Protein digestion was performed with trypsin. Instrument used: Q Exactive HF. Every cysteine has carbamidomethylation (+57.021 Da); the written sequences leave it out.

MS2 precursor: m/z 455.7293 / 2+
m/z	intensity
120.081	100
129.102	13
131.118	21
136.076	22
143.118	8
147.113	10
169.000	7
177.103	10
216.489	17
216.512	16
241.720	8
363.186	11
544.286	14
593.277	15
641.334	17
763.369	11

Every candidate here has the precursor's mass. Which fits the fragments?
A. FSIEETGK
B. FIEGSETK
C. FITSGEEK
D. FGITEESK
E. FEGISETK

D fits best.

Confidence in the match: 95%
Identified fragments: imm(F) (120.081) | y5 (593.277) | y1-H2O (129.102) | y7 (763.369) | y3 (363.186) | a2 (177.103) | y1 (147.113)